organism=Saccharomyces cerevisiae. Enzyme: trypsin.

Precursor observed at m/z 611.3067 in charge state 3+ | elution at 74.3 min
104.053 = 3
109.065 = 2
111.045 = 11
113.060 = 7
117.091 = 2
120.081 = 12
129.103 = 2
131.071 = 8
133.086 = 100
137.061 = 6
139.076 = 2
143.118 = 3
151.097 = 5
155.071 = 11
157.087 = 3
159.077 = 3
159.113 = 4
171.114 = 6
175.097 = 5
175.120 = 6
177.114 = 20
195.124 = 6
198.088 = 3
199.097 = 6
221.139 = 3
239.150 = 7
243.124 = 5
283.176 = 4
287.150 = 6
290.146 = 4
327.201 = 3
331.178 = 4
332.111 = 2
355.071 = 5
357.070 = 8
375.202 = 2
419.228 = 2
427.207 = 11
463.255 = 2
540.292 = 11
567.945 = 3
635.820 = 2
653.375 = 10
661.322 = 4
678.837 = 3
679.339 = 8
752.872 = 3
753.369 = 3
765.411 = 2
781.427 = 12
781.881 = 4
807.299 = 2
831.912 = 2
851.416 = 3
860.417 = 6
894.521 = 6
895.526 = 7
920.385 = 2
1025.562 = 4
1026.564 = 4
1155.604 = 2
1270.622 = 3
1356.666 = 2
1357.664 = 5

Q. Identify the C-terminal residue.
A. Arginine, symbol R.

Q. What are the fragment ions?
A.
m/z 175.120: y1
m/z 290.146: y2
m/z 427.207: y3
m/z 540.292: y4
m/z 653.375: y5
m/z 894.521: y7
m/z 1025.562: y8
m/z 1356.666: y11
m/z 678.837: y11++
m/z 171.114: b2
m/z 920.385: b9-H2O
m/z 143.118: a2
m/z 332.111: internal SDE
m/z 104.053: immonium M
m/z 120.081: immonium F
m/z 895.526: y7 M+1
m/z 1026.564: y8 M+1

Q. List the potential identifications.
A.
1. IGTGFSDEMLQLLHDR 99%

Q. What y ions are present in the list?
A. y1, y2, y3, y4, y5, y7, y8 and y11.

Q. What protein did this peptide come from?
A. DNA ligase 1 (CDC9, P04819), residues 648 to 663.

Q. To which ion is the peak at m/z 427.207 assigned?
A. What appears at m/z 427.207 is y3, namely the last 3 residues (HDR), charge 1+.